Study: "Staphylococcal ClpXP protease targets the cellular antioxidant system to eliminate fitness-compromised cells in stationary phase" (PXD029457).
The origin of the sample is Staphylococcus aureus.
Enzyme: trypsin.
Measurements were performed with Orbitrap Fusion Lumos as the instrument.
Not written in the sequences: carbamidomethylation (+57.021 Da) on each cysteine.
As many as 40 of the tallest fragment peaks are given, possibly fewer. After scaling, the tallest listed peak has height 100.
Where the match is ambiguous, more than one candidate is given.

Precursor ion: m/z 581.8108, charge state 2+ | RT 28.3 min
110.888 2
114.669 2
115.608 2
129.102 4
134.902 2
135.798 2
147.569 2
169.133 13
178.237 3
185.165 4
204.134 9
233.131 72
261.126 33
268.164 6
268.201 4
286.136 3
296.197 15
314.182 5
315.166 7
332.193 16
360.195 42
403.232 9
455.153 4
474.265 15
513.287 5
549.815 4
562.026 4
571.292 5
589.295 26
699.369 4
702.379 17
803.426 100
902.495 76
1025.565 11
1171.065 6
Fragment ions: y2 +GK (204.134); y3 +Q (332.193); y4 +A (403.232); y5 +A (474.265); y6 +D (589.295); y7 +I (702.379); y8 +T (803.426); y9 +V (902.495); b2 +M[+15.9949]L (261.126); b3 +V (360.195); y1-H2O (129.102); y3-H2O (314.182); y3-NH3 (315.166); b3-CH4SO (296.197); a2 (233.131); parent-CH4SO^2 (549.815)
Proposed peptides:
- M[+15.9949]LVTIDAAQGK: 0.99
Modified residues: oxidation on M1 | Elemental formula: C49H87N13O17S | Theoretical neutral mass: 1161.6064 Da | Explained intensity: 84% | Backbone bonds with an ion: 8 of 10 | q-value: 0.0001 | Measured neutral mass: 1161.607 Da | Peptide ends: one end was not made by the enzyme | Order not shown by the fragments: M1-L2, G10-K11